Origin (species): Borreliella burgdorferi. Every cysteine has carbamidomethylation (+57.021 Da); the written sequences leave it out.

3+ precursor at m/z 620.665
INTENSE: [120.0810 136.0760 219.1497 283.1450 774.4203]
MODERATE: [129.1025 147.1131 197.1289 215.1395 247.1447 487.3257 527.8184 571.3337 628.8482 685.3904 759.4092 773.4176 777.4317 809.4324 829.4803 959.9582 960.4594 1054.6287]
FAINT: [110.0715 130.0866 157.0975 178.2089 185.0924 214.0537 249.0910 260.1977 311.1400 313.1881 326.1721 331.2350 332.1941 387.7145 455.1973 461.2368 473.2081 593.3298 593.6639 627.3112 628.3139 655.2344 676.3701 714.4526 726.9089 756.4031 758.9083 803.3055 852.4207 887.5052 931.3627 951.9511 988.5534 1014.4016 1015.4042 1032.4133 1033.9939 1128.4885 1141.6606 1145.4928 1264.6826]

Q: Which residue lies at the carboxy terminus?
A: K = lysine.

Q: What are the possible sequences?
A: EITM[+15.9949]LDSPKDNIGVALK
Assignment confidence: 99%

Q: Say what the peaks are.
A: a2 = 215.1395; y15-CH4SO 2+ = 777.4317; y1-H2O = 129.1025; y13 2+ = 685.3904; y15 2+ = 809.4324; y1 = 147.1131; y11 2+ = 571.3337; y5 = 487.3257; y10 2+ = 527.8184; y12 2+ = 628.8482; y10 = 1054.6287; y8 = 829.4803; y14 2+ M+1 = 759.4092; y14 2+ = 758.9083; y2 = 260.1977; y1-NH3 = 130.0866; b3-H2O = 326.1721; y3 = 331.2350; y14-CH4SO 2+ = 726.9089; b4-H2O = 473.2081; int(SPK) = 313.1881; y11 = 1141.6606; y7 = 714.4526